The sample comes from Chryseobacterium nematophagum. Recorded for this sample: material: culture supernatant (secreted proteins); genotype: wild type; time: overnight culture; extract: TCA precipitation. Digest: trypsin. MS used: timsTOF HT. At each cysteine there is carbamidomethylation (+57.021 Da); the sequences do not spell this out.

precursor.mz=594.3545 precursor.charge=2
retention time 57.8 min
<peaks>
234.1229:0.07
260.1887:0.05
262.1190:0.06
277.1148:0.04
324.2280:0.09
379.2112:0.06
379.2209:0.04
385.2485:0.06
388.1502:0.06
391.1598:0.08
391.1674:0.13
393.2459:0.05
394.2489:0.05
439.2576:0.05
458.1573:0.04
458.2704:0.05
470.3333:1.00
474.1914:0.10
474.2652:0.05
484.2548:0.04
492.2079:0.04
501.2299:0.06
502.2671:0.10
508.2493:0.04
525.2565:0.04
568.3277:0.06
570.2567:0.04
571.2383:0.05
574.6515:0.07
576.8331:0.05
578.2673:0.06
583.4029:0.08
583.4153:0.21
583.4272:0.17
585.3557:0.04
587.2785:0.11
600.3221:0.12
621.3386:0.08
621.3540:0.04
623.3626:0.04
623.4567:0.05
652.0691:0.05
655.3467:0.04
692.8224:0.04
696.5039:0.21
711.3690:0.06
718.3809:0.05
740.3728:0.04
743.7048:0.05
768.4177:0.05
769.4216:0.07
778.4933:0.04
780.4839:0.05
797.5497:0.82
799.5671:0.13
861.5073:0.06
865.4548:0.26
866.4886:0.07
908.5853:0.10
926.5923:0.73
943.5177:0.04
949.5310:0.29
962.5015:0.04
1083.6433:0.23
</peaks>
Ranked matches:
* NFETLIPLLK | 0.99
Mods: none; Share of listed intensity explained: 51%; Source protein: Adenine deaminase (ade, A0A3M7TGI9); Position in protein: 225-234; Species: Chryseobacterium nematophagum
Fragment matches: 470.33: y4 | 583.42: y5 | 696.50: y6 | 797.55: y7 | 926.59: y8 | 262.12: b2 | 391.16: b3 | 492.21: b4 | 718.38: b6 | 908.59: y8-H2O | 474.19: b4-H2O | 587.28: b5-H2O | 234.12: a2 | 585.36: precursor-H2O^2 | 324.23: internal LIP